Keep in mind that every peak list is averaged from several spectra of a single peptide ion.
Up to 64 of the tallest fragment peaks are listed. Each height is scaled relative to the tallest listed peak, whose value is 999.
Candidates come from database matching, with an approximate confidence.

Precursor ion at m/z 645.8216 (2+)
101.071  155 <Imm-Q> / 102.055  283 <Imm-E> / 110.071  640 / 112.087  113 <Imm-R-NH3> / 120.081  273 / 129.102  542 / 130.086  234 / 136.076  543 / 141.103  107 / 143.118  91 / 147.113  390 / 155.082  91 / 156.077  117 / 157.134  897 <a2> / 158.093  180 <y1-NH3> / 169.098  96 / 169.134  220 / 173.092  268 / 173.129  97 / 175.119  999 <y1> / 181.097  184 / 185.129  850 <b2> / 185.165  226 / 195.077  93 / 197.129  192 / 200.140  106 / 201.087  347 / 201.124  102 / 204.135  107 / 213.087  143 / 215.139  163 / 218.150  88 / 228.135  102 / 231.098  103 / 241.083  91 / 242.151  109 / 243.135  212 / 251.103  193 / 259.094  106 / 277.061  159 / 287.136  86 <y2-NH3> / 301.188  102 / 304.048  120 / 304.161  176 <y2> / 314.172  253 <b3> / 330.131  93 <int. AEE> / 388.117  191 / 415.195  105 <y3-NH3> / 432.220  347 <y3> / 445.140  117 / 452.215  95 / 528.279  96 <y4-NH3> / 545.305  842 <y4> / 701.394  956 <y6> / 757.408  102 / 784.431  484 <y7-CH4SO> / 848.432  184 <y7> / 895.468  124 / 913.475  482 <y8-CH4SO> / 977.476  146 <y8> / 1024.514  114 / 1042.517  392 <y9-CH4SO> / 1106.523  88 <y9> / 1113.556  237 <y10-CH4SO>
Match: LAEEM[Oxidation]GVLQER
How sure: 0.99
Mods: oxidation on M5; Theoretical neutral mass: 1289.6286 Da; Explained intensity: 53%; Cleavages seen: 8 of 10; Source protein: ATP synthase subunit beta (atpD, P0ABB4); Position in protein: 272-282; Taxon: Escherichia coli

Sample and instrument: Sample organism: Escherichia coli. How were the ions fragmented? By HCD.